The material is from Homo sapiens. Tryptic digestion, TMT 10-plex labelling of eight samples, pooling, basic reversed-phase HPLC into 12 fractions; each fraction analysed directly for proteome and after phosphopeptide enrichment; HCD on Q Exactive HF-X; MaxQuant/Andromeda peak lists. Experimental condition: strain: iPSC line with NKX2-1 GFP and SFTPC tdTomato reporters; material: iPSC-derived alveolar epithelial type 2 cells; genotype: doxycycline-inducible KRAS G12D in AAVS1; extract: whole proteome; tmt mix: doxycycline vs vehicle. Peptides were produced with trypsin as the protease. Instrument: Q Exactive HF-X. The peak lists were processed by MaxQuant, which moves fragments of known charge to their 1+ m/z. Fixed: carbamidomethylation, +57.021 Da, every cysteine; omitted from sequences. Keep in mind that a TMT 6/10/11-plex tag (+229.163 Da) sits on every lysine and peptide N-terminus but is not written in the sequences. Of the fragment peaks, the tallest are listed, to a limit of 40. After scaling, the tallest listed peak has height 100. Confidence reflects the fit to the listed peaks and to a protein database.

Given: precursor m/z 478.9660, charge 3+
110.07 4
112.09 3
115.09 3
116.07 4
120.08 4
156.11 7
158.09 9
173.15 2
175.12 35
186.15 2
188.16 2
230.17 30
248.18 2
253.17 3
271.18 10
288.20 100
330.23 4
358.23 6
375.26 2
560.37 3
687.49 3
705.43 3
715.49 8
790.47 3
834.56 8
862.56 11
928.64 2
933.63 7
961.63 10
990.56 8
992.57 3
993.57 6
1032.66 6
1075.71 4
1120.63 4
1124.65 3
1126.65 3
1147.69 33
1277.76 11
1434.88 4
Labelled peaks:
175.12,y1 +R
288.20,y2 +L
358.23,b1 +Q
715.49,b2 +K
862.56,b3 +F
961.63,b4 +V
1032.66,b5 +A
1147.69,b6 +D
158.09,y1-17
271.18,y2-17
330.23,a1
687.49,a2
834.56,a3
933.63,a4
1434.88,p
112.09,immonium R-17
120.08,immonium F
230.17,whole tag
Interpretation: QKFVADLR
Reliability: 99%
Mods: only the fixed ones
Molecular formula: C60[13C]8H113N15[15N]2O16
Precursor error: +0.1 ppm
Share of listed intensity explained: 78%
Bonds covered: 7 of 7
Taxon: Homo sapiens
Neutral mass: 1433.876 Da